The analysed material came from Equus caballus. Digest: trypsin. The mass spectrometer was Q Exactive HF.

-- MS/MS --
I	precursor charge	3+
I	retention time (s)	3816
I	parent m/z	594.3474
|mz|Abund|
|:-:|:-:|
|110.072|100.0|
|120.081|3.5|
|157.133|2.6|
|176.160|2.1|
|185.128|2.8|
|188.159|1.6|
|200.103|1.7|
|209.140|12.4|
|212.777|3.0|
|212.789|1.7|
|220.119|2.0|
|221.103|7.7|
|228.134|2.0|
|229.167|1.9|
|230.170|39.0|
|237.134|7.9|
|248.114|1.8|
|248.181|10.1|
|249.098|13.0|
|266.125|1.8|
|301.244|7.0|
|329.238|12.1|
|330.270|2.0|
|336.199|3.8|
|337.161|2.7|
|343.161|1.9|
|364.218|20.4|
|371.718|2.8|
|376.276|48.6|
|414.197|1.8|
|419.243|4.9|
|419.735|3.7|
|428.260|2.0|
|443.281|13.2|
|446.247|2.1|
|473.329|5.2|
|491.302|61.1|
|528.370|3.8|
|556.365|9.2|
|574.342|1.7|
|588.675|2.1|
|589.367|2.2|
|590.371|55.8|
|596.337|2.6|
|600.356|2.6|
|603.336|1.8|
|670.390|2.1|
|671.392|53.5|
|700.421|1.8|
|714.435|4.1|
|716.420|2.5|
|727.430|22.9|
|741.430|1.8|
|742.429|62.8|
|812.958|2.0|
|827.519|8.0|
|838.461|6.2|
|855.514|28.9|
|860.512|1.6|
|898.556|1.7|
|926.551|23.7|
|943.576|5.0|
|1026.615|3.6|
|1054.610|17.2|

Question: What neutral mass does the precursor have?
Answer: 1780.020 Da, calculated as (m/z − 1.00728) × 3.

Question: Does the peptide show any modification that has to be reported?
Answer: Yes, the peptide bears a TMT 6/10/11-plex tag on the N-terminus and a TMT 6/10/11-plex tag on K12.

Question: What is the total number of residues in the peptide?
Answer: 12 residues.

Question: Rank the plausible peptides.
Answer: [+229.1629]-VNLDALAQHVDK[+229.1629] (firm)

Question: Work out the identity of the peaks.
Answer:
m/z 110.07: Imm-H
m/z 742.43: b5
m/z 491.30: y2
m/z 590.37: y3
m/z 671.39: b4
m/z 376.28: y1
m/z 230.17: whole tag
m/z 855.51: b6
m/z 926.55: b7
m/z 727.43: y4
m/z 364.22: y4^2
m/z 1054.61: b8
m/z 443.28: b2
m/z 209.14: int(HV-CO)
m/z 329.24: b1
m/z 556.37: b3
m/z 827.52: a6
m/z 237.13: int(HV)
m/z 301.24: a1
m/z 419.24: y5-H2O^2
m/z 714.44: a5
m/z 528.37: a3
m/z 419.74: y5-NH3^2
m/z 1026.62: a8
m/z 185.13: int(AL)
m/z 337.16: int(AQH)
m/z 596.34: b9^2
m/z 157.13: int(AL-CO)
m/z 588.68: p-NH3^3
m/z 228.13: int(NL)
m/z 343.16: int(NLD)
m/z 266.13: int(QH)
m/z 414.20: int(NLDA)
m/z 200.10: int(AQ)
m/z 898.56: a7

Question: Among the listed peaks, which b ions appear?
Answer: b1, b2, b3, b4, b5, b6, b7, b8 and b9.

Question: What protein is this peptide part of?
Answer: sn-1-specific diacylglycerol lipase ABHD11 (ABHD11, A0A5F5Q1D6), residues 223 to 234.

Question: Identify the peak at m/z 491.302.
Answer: Identity of m/z 491.302: y2 - the last 2 residues (DK), charge 1+.

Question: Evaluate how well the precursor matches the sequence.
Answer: The calculated m/z comes out at 594.3489, for an error of -2.5 ppm.